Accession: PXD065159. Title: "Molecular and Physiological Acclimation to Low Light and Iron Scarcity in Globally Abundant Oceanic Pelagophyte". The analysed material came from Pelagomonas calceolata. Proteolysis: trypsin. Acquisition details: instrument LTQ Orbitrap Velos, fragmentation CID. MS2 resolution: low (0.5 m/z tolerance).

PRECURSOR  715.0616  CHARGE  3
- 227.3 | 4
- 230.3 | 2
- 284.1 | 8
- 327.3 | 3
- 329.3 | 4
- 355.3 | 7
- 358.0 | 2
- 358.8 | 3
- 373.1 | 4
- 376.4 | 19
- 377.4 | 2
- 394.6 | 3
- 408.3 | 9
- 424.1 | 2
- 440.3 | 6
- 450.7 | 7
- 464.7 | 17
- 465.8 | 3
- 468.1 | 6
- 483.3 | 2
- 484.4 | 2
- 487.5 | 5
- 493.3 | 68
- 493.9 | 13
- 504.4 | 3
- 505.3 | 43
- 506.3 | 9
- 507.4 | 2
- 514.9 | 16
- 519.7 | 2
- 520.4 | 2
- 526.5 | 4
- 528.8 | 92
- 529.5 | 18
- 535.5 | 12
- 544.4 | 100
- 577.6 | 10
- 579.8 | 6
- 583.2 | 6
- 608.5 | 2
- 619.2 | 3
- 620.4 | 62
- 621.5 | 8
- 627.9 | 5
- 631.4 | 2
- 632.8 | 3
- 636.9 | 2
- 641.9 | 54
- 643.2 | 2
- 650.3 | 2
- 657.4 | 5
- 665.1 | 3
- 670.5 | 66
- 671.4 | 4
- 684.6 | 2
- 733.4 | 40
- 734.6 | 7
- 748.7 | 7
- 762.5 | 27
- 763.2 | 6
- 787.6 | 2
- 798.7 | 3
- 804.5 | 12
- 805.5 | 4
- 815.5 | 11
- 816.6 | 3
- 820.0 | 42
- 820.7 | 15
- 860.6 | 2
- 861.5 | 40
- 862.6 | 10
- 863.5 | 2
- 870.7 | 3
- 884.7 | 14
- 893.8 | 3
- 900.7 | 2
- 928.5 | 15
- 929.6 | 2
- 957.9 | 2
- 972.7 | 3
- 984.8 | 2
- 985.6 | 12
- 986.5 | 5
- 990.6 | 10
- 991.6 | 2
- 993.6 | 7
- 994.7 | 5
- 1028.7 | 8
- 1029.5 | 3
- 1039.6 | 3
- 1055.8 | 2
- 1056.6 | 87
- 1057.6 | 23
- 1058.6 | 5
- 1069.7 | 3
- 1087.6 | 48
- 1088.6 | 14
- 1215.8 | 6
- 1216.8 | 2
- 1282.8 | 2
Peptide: (+229.16)-RAAESALGAPEGALDEK(+229.16)
Confidence: almost certain, 99%
PTMs: a TMT 6/10/11-plex tag on the N-terminus and a TMT 6/10/11-plex tag on K17
Chemical formula: C86[13C]8H157N23[15N]2O31
Calculated mass: 2142.1686 Da
Error: -2.6 ppm
Share of listed intensity explained: 80%
Backbone bonds with an ion: 12 of 16
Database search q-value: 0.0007
Precursor neutral mass: 2142.163 Da
Order taken from the database: R1-E4, S5-A6
Peak assignments: y1 376.4, y1 M+1 377.4, b6^2 408.3, b2-NH3 440.3, b7^2 464.7, b8^2 493.3, y2 505.3, y2 M+1 506.3, b9^2 528.8, y8-H2O^2 535.5, y8^2 544.4, b10^2 577.6, y9^2 579.8, y3 620.4, y3 M+1 621.5, b11^2 641.9, b4 657.4, b12^2 670.5, y4 733.4, y4 M+1 734.6, b14^2 762.5, y5 804.5, y5 M+1 805.5, b6 815.5, b6 M+1 816.6, b15^2 820.0, y6 861.5, y6 M+1 862.6, b16^2 884.7, b7 928.5, b7 M+1 929.6, b8 985.6, b8 M+1 986.5, y7 990.6, y7 M+1 991.6, b9 1056.6, b9 M+1 1057.6, y8 1087.6, y8 M+1 1088.6, y10 1215.8, y10 M+1 1216.8, b11 1282.8